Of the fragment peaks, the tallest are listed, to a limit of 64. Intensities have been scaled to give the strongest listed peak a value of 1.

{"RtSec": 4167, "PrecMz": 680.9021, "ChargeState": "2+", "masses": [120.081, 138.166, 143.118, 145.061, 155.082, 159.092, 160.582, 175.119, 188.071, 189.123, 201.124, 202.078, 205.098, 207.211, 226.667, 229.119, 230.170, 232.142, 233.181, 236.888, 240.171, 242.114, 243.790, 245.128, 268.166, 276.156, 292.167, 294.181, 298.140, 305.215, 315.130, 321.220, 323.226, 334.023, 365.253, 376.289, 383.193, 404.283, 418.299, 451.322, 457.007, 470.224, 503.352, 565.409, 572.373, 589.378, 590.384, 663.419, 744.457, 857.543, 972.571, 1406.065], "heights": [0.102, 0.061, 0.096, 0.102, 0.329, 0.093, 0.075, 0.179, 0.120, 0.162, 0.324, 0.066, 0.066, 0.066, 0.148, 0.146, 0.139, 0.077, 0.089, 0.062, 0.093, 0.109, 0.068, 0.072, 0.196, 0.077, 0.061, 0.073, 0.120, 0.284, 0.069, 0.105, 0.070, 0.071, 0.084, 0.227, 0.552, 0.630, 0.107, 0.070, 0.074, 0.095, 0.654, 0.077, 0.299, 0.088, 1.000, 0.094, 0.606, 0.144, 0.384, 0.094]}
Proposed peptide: (+304.21)-VVSPGIDLSGL
Estimated confidence: 99%
Mods: a TMTpro tag on the N-terminus | Precursor error: -2.8 ppm | Backbone bonds with an ion: 8 of 10 | Protein match: Mothers against decapentaplegic homolog 4 (SMAD4, Q13485) | Observed mass: 1359.790 Da | Specificity: one end was not made by the enzyme
Peak assignments: 145.061 = internal SG | 155.082 = internal PG | 189.123 = y(2) | 201.124 = internal LS | 229.119 = internal ID | 242.114 = internal SPG | 268.166 = internal PGI | 276.156 = y(3) | 305.215 = whole tag | 376.289 = a(1) | 383.193 = internal PGID | 404.283 = b(1) | 503.352 = b(2) | 572.373 = b(3)-H2O | 590.384 = b(3) | 744.457 = b(5) | 857.543 = b(6) | 972.571 = b(7)

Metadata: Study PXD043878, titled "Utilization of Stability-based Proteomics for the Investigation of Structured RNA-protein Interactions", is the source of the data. Species of origin: Homo sapiens. Recorded for this sample: strain: LNCaP; material: nuclear lysate. Enzyme used for proteolysis: trypsin. Instrument and fragmentation method: Orbitrap Exploris 480, HCD.